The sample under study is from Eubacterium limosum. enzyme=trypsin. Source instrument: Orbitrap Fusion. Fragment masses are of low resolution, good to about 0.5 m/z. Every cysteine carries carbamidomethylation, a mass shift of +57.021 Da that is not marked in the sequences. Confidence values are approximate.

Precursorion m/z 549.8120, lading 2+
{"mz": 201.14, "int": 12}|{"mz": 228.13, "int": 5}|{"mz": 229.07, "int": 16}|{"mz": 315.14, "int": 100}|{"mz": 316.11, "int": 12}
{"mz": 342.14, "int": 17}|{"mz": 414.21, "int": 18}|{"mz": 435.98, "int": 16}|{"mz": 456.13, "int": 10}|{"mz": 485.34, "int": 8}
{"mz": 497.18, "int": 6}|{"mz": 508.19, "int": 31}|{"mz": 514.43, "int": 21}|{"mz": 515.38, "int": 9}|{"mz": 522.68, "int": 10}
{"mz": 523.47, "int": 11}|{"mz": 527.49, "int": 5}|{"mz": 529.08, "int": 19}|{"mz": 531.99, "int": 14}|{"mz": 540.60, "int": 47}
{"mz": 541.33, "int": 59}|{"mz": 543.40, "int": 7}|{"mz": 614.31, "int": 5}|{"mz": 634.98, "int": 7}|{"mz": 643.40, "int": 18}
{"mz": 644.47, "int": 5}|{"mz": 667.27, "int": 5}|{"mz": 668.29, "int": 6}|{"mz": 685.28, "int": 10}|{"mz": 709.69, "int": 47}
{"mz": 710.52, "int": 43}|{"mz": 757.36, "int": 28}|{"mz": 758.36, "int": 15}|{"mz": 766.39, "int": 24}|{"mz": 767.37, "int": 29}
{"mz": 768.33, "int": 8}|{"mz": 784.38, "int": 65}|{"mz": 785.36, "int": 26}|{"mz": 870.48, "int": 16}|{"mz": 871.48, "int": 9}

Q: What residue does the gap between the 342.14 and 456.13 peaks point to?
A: The residue mass of asparagine (N) is 114.04, which matches the gap of 113.99.

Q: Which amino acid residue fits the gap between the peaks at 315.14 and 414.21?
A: Gap of 99.07 observed, consistent with residue mass 99.07 for valine (V).

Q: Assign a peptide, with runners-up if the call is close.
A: DLLNGTAVPAK
Conf.: secure

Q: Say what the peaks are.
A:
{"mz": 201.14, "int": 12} [a2 or y2-NH3]|{"mz": 228.13, "int": 5} [?]|{"mz": 229.07, "int": 16} [b2]|{"mz": 315.14, "int": 100} [y3]|{"mz": 316.11, "int": 12} [?]
{"mz": 342.14, "int": 17} [b3]|{"mz": 414.21, "int": 18} [y4]|{"mz": 435.98, "int": 16} [y9++]|{"mz": 456.13, "int": 10} [b4]|{"mz": 485.34, "int": 8} [y5]
{"mz": 497.18, "int": 6} [?]|{"mz": 508.19, "int": 31} [?]|{"mz": 514.43, "int": 21} [?]|{"mz": 515.38, "int": 9} [?]|{"mz": 522.68, "int": 10} [?]
{"mz": 523.47, "int": 11} [?]|{"mz": 527.49, "int": 5} [?]|{"mz": 529.08, "int": 19} [?]|{"mz": 531.99, "int": 14} [?]|{"mz": 540.60, "int": 47} [prec-H2O++]
{"mz": 541.33, "int": 59} [?]|{"mz": 543.40, "int": 7} [?]|{"mz": 614.31, "int": 5} [b6]|{"mz": 634.98, "int": 7} [?]|{"mz": 643.40, "int": 18} [y7]
{"mz": 644.47, "int": 5} [y7 isotope]|{"mz": 667.27, "int": 5} [b7-H2O]|{"mz": 668.29, "int": 6} [b7-NH3]|{"mz": 685.28, "int": 10} [b7]|{"mz": 709.69, "int": 47} [?]
{"mz": 710.52, "int": 43} [?]|{"mz": 757.36, "int": 28} [y8]|{"mz": 758.36, "int": 15} [y8 isotope]|{"mz": 766.39, "int": 24} [b8-H2O]|{"mz": 767.37, "int": 29} [b8-NH3]
{"mz": 768.33, "int": 8} [b8-NH3 isotope]|{"mz": 784.38, "int": 65} [b8]|{"mz": 785.36, "int": 26} [b8 isotope]|{"mz": 870.48, "int": 16} [y9]|{"mz": 871.48, "int": 9} [y9 isotope]